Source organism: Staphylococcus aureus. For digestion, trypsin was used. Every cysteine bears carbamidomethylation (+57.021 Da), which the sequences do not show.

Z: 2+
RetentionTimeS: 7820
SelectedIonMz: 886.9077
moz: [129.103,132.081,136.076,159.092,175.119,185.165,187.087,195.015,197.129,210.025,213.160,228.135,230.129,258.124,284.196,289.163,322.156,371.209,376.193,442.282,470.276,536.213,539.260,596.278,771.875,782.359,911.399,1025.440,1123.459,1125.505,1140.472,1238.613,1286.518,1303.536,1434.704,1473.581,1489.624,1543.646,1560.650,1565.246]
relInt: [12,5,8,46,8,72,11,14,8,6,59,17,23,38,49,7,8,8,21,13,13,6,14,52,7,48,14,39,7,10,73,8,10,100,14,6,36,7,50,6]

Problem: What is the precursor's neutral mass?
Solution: In daltons, 1771.801, from (m/z − 1.00728) × 2.

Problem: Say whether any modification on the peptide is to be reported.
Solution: No, there is none to report.

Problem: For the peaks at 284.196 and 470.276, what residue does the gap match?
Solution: For a gap of 186.080, the match is tryptophan (W), with residue mass 186.079.

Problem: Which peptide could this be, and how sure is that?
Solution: VIAWYDNEWGYSNR
Estimated probability: 0.99

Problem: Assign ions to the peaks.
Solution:
136.08  imm Y
159.09  imm W
175.12  y(1)
185.17  a(2)
213.16  b(2)
230.13  AW-CO internal
258.12  AW internal
284.20  b(3)
289.16  y(2)
371.21  IAW internal
376.19  y(3)
442.28  a(4)
470.28  b(4)
536.21  AWYD internal
539.26  y(4)
596.28  y(5)
782.36  y(6)
911.40  y(7)
1025.44  y(8)
1123.46  y(9)-NH3
1140.47  y(9)
1286.52  y(10)-NH3
1303.54  y(10)
1489.62  y(11)
1560.65  y(12)

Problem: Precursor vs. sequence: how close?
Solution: The error is +3.1 ppm, given a calculated m/z of 886.9050.

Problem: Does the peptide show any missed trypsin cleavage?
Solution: No site was missed.